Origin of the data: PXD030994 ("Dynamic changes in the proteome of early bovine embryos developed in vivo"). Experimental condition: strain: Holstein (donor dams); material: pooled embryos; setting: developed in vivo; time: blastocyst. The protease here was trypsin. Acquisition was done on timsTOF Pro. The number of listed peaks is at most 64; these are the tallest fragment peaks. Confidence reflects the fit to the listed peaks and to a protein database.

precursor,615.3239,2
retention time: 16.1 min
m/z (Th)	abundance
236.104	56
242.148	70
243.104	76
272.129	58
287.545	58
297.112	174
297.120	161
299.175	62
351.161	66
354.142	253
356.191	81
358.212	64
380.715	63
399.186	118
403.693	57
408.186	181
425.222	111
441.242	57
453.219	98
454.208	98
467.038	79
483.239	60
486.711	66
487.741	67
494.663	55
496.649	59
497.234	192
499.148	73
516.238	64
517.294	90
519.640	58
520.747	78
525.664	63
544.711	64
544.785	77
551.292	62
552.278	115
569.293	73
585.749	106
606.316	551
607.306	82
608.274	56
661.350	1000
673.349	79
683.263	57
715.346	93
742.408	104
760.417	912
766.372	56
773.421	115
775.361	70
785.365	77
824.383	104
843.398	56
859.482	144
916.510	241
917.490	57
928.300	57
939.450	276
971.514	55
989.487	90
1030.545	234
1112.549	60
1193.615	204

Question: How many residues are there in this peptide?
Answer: 13 amino acid residues.

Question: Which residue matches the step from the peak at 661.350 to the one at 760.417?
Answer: Observed 99.067, residue mass 99.068, matched to valine (V).

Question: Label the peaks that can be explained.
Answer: AAV internal 242.15, b(3)-NH3 297.12, b(4)-NH3 354.14, y(8)^2+ 380.72, y(5) 517.29, y(12)^2+ 551.29, b(6)-NH3 552.28, b(6) 569.29, parent-H2O^2+ 606.32, y(7) 661.35, y(8)-H2O 742.41, y(8) 760.42, b(9)-H2O 824.38, y(9) 859.48, y(10) 916.51, y(11) 1030.55

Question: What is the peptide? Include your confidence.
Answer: QANGVVGSEAAVK (confidence 99%)

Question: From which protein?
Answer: Translocation protein SEC63 homolog (SEC63, A0AAA9TG38), residues 633 to 645.

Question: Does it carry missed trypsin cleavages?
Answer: None.